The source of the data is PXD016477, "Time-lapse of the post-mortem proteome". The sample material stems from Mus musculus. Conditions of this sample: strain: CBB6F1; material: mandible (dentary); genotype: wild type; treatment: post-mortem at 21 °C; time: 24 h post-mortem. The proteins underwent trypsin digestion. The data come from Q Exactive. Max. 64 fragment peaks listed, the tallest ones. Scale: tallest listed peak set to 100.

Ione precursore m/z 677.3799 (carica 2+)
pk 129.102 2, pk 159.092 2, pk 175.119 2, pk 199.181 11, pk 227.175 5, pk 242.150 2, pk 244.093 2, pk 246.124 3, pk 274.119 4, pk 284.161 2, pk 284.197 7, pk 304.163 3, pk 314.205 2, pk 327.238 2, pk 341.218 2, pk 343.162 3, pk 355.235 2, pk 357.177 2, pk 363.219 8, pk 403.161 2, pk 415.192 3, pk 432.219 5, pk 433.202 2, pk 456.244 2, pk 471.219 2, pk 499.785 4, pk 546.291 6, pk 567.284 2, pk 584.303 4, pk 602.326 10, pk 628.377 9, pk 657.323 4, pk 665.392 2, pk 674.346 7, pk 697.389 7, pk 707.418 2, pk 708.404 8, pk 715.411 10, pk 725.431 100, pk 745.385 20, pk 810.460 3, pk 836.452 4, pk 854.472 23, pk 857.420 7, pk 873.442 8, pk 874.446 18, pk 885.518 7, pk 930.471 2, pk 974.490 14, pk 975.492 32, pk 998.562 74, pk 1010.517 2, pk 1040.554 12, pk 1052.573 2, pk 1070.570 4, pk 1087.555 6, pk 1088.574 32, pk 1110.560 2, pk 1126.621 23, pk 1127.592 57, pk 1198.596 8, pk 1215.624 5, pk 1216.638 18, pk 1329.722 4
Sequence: LISWEPPAVSVR
Assignment confidence: confident
Modifications: none | Theoretical neutral mass: 1352.7452 Da | Precursor mass error: +0.0 ppm | Intensity explained: 38% | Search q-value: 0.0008 | From protein: Fibronectin (Fn1, P11276) | Organism: Mus musculus | Observed mass: 1352.745 Da | Cleavage: one end was not made by the enzyme | Order not shown by the fragments: P7-V11
Annotation: 725.431 = y7 | 1127.592 = y10 | 854.472 = y8 | 1040.554 = y9 | 199.181 = a2 | 628.377 = y6 | 363.219 = y7 2+ | 708.404 = y7-NH3 | 227.175 = b2 | 175.119 = y1 | 403.161 = internal-SWE | 1110.560 = y10-NH3 | 314.205 = b3 | 707.418 = y7-H2O | 159.092 = Imm-W